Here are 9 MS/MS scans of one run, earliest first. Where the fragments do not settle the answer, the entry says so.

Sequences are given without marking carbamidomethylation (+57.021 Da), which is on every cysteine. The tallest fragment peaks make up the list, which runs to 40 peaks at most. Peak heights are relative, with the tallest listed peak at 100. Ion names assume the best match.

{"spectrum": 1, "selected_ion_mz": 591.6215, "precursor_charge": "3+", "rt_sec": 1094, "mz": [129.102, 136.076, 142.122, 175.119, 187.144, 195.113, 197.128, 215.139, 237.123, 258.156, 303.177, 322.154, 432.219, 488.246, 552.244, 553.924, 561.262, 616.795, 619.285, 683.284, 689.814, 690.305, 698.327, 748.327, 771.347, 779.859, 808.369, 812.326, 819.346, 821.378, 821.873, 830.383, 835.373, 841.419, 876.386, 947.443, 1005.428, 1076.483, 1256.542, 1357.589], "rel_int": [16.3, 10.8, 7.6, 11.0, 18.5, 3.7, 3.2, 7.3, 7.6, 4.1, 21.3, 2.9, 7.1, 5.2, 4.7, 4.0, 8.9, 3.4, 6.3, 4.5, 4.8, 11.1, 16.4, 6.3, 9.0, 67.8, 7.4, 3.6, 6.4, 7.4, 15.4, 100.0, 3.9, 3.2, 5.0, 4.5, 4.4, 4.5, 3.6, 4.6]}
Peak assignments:
mz,ion
175.119,y(1)
303.177,y(2)
432.219,y(3)
561.262,y(4)
690.305,y(5)
819.346,y(6)
947.443,y(7)
1076.483,y(8)
616.795,y(9) 2+
698.327,y(10) 2+
779.859,y(11) 2+
830.383,y(12) 2+
553.924,y(12) 3+
215.139,b(2)
689.814,y(10)-NH3 2+
771.347,y(11)-NH3 2+
821.378,y(12)-H2O 2+
821.873,y(12)-NH3 2+
197.128,b(2)-H2O
187.144,a(2)
136.076,imm Y
Best hit: ITYYREKEEEEQR, 0.99
Calculated monoisotopic mass: 1771.8377 Da | Precursor mass error: +2.8 ppm | From protein: Eukaryotic translation initiation factor 3 subunit A (EIF3A, Q14152) | Precursor neutral mass: 1771.843 Da | Stretches of unproven order: none

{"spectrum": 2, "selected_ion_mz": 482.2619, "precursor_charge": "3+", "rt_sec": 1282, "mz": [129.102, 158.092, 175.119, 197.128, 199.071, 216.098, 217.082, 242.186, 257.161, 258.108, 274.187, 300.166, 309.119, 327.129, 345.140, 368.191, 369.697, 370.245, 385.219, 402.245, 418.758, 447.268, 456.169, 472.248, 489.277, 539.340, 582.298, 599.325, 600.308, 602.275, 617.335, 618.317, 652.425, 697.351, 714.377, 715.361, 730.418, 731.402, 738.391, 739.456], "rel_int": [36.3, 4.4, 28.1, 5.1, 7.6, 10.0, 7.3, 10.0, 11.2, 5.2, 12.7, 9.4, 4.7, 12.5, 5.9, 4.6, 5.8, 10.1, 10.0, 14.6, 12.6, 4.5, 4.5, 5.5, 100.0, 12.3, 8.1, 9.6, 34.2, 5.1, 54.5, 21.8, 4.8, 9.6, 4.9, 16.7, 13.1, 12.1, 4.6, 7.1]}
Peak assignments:
mz,ion
175.119,y(1)
274.187,y(2)
402.245,y(3)
489.277,y(4)
617.335,y(5)
730.418,y(6)
242.186,b(2)
370.245,b(3)
715.361,b(6)
158.092,y(1)-NH3
257.161,y(2)-NH3
385.219,y(3)-NH3
472.248,y(4)-NH3
599.325,y(5)-H2O
600.308,y(5)-NH3
300.166,y(5)-H2O 2+
697.351,b(6)-H2O
199.071,Q(+0.98)S-H2O internal
216.098,QS internal
217.082,Q(+0.98)S internal
258.108,QQ(+0.98) internal
327.129,QQ(+0.98)S-H2O internal
345.140,QQ(+0.98)S internal
Best hit: LKQQ(+0.98)SELQSQVR, 0.85; or LKQ(+0.98)QSELQSQVR, 0.10
Too few site-determining ions to place the modification firmly.
Calculated monoisotopic mass: 1443.7682 Da | Precursor mass error: -3.0 ppm | From protein: LIM and SH3 domain protein 1 (LASP1, Q14847) | Precursor neutral mass: 1443.764 Da | Stretches of unproven order: L1-K2, Q4-E6

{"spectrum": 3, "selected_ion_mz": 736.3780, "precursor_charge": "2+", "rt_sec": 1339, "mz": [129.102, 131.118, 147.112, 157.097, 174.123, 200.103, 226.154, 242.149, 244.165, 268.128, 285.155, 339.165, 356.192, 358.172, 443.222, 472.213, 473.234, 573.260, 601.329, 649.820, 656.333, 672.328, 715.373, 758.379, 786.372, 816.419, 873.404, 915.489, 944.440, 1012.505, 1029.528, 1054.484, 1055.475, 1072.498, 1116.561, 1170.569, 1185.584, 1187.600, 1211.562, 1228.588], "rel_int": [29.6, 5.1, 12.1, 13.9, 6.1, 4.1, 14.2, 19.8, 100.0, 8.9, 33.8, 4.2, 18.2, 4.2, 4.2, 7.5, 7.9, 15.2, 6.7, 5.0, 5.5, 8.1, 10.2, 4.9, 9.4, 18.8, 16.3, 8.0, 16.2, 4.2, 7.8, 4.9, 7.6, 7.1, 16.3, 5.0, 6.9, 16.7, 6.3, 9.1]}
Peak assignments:
mz,ion
147.112,y(1)
244.165,y(2)
473.234,y(4)
601.329,y(5)
715.373,y(6)
816.419,y(7)
915.489,y(8)
1029.528,y(9)
1116.561,y(10)
1187.600,y(11)
157.097,b(1)
285.155,b(2)
356.192,b(3)
443.222,b(4)
656.333,b(6)
1228.588,b(11)
226.154,y(2)-H2O
1012.505,y(9)-NH3
1170.569,y(11)-NH3
649.820,y(12)-NH3 2+
268.128,b(2)-NH3
339.165,b(3)-NH3
1211.562,b(11)-NH3
129.102,a(1)
200.103,QA internal
358.172,KND internal
472.213,NKND internal
Best hit: (+43.01)-LQASNVTNKNDPK, 0.99
Calculated monoisotopic mass: 1470.7427 Da | Precursor mass error: -0.8 ppm | From protein: RNA-binding protein Raly (RALY, Q9UKM9) | Precursor neutral mass: 1470.741 Da | Stretches of unproven order: N10-D11

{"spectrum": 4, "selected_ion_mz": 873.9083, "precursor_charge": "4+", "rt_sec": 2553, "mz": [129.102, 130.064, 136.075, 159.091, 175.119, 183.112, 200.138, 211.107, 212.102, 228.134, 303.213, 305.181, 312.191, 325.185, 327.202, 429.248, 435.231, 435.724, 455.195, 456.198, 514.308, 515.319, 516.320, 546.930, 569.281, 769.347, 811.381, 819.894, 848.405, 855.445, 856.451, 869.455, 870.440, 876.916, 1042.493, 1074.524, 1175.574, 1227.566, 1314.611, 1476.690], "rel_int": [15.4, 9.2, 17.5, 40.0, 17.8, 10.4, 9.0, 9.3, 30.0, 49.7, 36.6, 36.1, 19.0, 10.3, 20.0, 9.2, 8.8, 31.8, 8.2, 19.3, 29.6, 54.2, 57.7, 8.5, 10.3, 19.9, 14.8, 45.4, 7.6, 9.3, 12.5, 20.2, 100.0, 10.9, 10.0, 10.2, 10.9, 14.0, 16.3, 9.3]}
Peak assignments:
mz,ion
175.119,y(1)
303.213,y(2)
514.308,y(4)
870.440,y(8)
435.724,y(8) 2+
1042.493,y(10)
1227.566,y(12)
1314.611,y(13)
819.894,y(16) 2+
546.930,y(16) 3+
876.916,y(17) 2+
228.134,b(2)
327.202,b(3)
1074.524,b(9)
1175.574,b(10)
211.107,b(2)-NH3
200.138,a(2)
212.102,NP internal
325.185,PNL internal
136.075,imm Y
159.091,imm W
Best hit: LNVFKNDQDTWDYTNPNLSGQGDPGSN(+0.98)PNKR, 0.70; or LNVFKNDQDTWDYTNPNLSGQGDPGSNPN(+0.98)KR, 0.20
Too few site-determining ions to place the modification firmly.
From protein: Heterogeneous nuclear ribonucleoprotein L (HNRNPL, P14866) | Precursor neutral mass: 3491.604 Da

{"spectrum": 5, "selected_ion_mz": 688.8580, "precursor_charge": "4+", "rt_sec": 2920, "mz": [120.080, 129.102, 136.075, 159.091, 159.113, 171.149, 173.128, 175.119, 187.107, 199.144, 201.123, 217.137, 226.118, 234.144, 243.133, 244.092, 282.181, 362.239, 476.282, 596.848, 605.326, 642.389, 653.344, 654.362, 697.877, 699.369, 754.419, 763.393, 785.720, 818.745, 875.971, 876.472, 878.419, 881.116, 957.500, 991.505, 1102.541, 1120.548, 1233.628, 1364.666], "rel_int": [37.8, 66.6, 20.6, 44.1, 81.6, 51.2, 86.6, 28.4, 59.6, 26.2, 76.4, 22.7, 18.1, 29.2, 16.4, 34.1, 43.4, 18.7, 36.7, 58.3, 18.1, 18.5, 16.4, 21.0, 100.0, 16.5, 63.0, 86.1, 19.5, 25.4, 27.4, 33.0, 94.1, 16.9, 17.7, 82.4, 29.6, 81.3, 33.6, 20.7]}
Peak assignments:
mz,ion
234.144,y(2)
362.239,y(3)
476.282,y(4)
605.326,y(5)
763.393,y(7)
878.419,y(8)
991.505,y(9)
1120.548,y(10)
1233.628,y(11)
1364.666,y(12)
201.123,b(2)
129.102,y(1)-H2O
1102.541,y(10)-H2O
282.181,b(3)-H2O
173.128,a(2)
159.113,SV-CO internal
171.149,VV-CO internal
187.107,SV internal
199.144,VV internal
243.133,IE internal
244.092,DQ internal
120.080,imm F
Best hit: LSVVDQEKVDKFMIELDGTENKSK, 0.90
Calculated monoisotopic mass: 2751.4001 Da | Precursor mass error: +1.0 ppm | From protein: Beta-enolase (ENO3, P13929) | Precursor neutral mass: 2751.403 Da | Stretches of unproven order: L1-S2, V3-F12, G18-T19, S23-K24

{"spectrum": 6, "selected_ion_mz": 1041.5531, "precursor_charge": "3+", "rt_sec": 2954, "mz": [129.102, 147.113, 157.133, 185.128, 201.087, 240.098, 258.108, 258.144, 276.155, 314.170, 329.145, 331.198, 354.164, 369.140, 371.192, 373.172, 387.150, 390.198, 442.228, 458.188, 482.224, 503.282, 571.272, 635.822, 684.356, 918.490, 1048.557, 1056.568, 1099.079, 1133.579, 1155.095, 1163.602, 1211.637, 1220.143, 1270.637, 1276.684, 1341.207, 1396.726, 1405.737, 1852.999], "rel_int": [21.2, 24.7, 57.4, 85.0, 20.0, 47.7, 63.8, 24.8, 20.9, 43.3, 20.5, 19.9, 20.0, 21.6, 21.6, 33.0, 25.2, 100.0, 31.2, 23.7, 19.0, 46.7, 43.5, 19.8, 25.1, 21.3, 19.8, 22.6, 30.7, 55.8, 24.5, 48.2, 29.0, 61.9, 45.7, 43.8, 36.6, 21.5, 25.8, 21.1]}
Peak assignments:
mz,ion
147.113,y(1)
276.155,y(2)
390.198,y(3)
503.282,y(4)
918.490,y(8)
1133.579,y(10)
1270.637,y(11)
635.822,y(11) 2+
1048.557,y(18) 2+
1099.079,y(19) 2+
1163.602,y(20) 2+
1220.143,y(21) 2+
1276.684,y(22) 2+
1341.207,y(23) 2+
185.128,b(2)
314.170,b(3)
442.228,b(4)
571.272,b(5)
684.356,b(6)
1852.999,b(16)
129.102,y(1)-H2O
258.144,y(2)-H2O
373.172,y(3)-NH3
1155.095,y(20)-NH3 2+
1211.637,y(21)-NH3 2+
1396.726,y(24)-NH3 2+
157.133,a(2)
201.087,AE internal
240.098,EQ-H2O internal
258.108,EQ internal
329.145,AEQ internal
369.140,EQE-H2O internal
371.192,QEL internal
387.150,EQE internal
458.188,AEQE internal
Best hit: LAEQELIETSERVQLLHSQNTSLINQ(+0.98)K, 0.98
Calculated monoisotopic mass: 3121.6255 Da | Precursor mass error: +3.8 ppm | Precursor neutral mass: 3121.637 Da | Stretches of unproven order: L1-A2, S10-L16, S18-Q19, N20-L23

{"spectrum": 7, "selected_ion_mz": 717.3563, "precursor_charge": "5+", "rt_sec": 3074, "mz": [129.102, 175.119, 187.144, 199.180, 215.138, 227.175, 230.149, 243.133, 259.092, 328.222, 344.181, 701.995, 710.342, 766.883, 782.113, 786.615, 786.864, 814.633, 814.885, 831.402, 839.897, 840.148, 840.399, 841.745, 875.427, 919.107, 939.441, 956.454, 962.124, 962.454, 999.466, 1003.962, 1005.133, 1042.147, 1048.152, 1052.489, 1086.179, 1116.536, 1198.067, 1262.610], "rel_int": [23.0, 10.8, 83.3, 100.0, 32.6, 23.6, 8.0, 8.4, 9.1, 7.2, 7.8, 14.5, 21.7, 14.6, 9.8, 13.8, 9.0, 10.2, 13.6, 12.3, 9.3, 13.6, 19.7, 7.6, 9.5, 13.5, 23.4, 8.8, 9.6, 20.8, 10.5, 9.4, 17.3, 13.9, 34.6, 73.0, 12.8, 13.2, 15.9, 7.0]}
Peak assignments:
mz,ion
175.119,y(1)
962.454,y(7)
710.342,y(11) 2+
766.883,y(12) 2+
831.402,y(13) 2+
939.441,y(15) 2+
1003.962,y(16) 2+
1052.489,y(17) 2+
701.995,y(17) 3+
1116.536,y(18) 2+
1198.067,y(19) 2+
841.745,y(20) 3+
875.427,y(21) 3+
919.107,y(22) 3+
962.124,y(23) 3+
1005.133,y(24) 3+
1048.152,y(25) 3+
227.175,b(2)
328.222,b(3)
199.180,a(2)
187.144,IT-CO internal
215.138,IT internal
230.149,TK internal
243.133,LE internal
259.092,EE internal
344.181,TLE internal
Best hit: LITLEEEMTKYKPESEELTAERITEFCHR, 0.99
Calculated monoisotopic mass: 3581.7382 Da | Precursor mass error: +1.9 ppm | From protein: Protein disulfide-isomerase (P4HB, P07237) | Precursor neutral mass: 3581.745 Da | Stretches of unproven order: S15-E16, T19-R22, I23-H28

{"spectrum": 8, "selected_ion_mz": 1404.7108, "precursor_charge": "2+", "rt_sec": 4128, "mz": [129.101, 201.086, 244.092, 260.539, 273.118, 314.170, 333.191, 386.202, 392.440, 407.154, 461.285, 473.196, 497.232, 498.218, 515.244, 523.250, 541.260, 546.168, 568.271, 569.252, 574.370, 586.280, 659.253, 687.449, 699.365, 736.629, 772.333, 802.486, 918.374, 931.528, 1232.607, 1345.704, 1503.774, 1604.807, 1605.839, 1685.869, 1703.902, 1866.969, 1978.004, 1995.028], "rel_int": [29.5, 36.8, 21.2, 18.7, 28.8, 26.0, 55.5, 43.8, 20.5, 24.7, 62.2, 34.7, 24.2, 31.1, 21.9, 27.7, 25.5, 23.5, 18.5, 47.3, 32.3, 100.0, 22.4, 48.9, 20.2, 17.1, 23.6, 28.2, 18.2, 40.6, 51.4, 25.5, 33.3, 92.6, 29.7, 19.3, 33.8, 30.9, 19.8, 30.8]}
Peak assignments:
mz,ion
333.191,y(2)
461.285,y(3)
574.370,y(4)
687.449,y(5)
802.486,y(6)
931.528,y(7)
1232.607,y(10)
1345.704,y(11)
1503.774,y(13)
1604.807,y(14)
1703.902,y(15)
1866.969,y(16)
1995.028,y(17)
201.086,b(2)
314.170,b(3)
515.244,b(5)
586.280,b(6)
699.365,b(7)
129.101,y(1)-H2O
1685.869,y(15)-H2O
1978.004,y(17)-NH3
497.232,b(5)-H2O
498.218,b(5)-NH3
568.271,b(6)-H2O
569.252,b(6)-NH3
244.092,DQ internal
273.118,SNA internal
386.202,ISNA internal
407.154,DQY internal
Best hit: AEISNAIDQYVTGTIGEDEDLIKWK, 0.90
Calculated monoisotopic mass: 2807.3865 Da | Precursor mass error: +7.3 ppm | From protein: Bifunctional purine biosynthesis protein ATIC (ATIC, P31939) | Precursor neutral mass: 2807.407 Da | Stretches of unproven order: A1-E2, S4-N5, G13-T14, G16-D18, W24-K25

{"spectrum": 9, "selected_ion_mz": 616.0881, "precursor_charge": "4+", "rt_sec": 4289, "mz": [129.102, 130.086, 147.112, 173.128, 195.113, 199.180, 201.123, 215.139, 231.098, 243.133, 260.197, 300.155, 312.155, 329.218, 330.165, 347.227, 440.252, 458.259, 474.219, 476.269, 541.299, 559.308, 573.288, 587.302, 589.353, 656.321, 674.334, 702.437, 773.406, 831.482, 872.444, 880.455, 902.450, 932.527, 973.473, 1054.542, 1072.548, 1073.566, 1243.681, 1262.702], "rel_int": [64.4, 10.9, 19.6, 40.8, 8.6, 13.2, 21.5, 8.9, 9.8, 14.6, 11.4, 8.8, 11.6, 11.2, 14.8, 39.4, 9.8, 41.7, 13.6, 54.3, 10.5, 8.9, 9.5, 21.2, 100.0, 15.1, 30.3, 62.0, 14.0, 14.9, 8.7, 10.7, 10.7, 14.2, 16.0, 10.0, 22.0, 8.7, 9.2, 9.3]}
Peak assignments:
mz,ion
147.112,y(1)
260.197,y(2)
347.227,y(3)
476.269,y(4)
589.353,y(5)
702.437,y(6)
831.482,y(7)
932.527,y(8)
201.123,b(2)
329.218,b(3)
458.259,b(4)
587.302,b(5)
674.334,b(6)
773.406,b(7)
902.450,b(8)
973.473,b(9)
1072.548,b(10)
880.455,b(16) 2+
129.102,y(1)-H2O
130.086,y(1)-NH3
1243.681,y(11)-H2O
440.252,b(4)-H2O
656.321,b(6)-H2O
1054.542,b(10)-H2O
173.128,a(2)
559.308,a(5)
215.139,LE-CO internal
231.098,ET internal
243.133,LE internal
300.155,VEA internal
312.155,SLE-H2O internal
330.165,SLE internal
474.219,KEES internal
Best hit: SLKEESVEAVKSLETEILESLK, 0.99
Calculated monoisotopic mass: 2460.3211 Da | Precursor mass error: +0.9 ppm | From protein: Nestin (NES, P48681) | Precursor neutral mass: 2460.323 Da | Stretches of unproven order: S1-L2, K11-E14

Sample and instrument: Derived from Homo sapiens. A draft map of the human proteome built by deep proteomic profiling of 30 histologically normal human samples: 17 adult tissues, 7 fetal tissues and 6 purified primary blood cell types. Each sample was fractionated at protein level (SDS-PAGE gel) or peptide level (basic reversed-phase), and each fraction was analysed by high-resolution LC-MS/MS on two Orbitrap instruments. Conditions of this sample: clinical group: histologically normal; time: fetal; material: heart; extract: basic reversed-phase peptide fractionation; method: basic reversed-phase fractionation, LTQ Orbitrap Elite; fraction: 05. Protease used: trypsin. The peptide ions were fragmented by HCD.